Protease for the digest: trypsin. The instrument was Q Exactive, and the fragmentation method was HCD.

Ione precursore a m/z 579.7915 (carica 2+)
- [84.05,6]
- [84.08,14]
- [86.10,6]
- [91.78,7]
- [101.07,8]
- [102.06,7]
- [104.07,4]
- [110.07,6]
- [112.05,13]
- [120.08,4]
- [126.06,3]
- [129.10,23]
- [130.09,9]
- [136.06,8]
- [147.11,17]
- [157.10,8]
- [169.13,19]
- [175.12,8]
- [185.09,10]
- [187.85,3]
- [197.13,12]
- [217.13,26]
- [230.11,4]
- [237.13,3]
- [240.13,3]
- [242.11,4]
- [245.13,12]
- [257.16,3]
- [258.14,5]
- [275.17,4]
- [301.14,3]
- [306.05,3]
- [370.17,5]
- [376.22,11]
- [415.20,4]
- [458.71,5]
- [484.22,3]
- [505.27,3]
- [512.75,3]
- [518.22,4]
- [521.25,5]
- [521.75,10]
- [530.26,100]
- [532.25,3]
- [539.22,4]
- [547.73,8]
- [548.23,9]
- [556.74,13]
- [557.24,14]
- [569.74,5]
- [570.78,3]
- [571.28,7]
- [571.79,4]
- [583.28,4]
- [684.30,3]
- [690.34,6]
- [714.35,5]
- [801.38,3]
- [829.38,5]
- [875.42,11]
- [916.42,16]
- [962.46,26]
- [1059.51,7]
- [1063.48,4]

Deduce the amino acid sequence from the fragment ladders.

At charge 2+, a precursor m/z of 579.7915 gives a neutral mass of 1157.568 Da.

In the y series, reading runs from the C-terminus and begins at water plus a proton (19.018):
y1 147.11: +128.09 = K
y2 275.17: +128.06 = Q
y3 376.22: +101.05 = T
y4 505.27: +129.05 = E
y6 690.34: +185.07 = maybe A + N, or G + Q; order not shown
y8 875.42: +185.08 = maybe A + N, or G + Q; order not shown
y9 962.46: +87.04 = S
y10 1059.51: +97.05 = P
Last y ion to whole peptide (MH+): 99.07 = V

b series, N-terminal residue first, counted from a proton (1.007):
b2 197.13: +196.12 = maybe P + V; order not shown
b ion 583.28: +386.15 = an unassigned stretch

From b 583.28, y 690.34 and the neutral mass: 114.04 = N
From b 583.28, y 505.27 and the neutral mass: 71.03 = A

Putting the steps together: VPS{185.08}NAETQK. This is not a full sequence.

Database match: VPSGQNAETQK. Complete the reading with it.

185.08 = GQ (calculated 185.080)
Whole peptide: calculated 1157.568 Da, measured 1157.568.

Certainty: 0.99
Fragment assignments: y_1 147.11; y_2 275.17; y_3 376.22; y_4 505.27; y_6 690.34; y_8 875.42; y_9 962.46; y_10 1059.51; y_10(2+) 530.26; b_2 197.13; b_6 583.28; y_1-H2O 129.10; y_1-NH3 130.09; y_2-H2O 257.16; y_2-NH3 258.14; y_7-NH3 801.38; y_10-H2O(2+) 521.25; y_10-NH3(2+) 521.75; a_2 169.13; p-H2O(2+) 570.78; p-NH3(2+) 571.28; internal PS-CO 157.10; internal PS 185.09; internal TQ 230.11; internal PSG 242.11; internal PSGQ 370.17; imm E-H2O 84.05; imm K-NH3 84.08; imm Q 101.07; imm E 102.06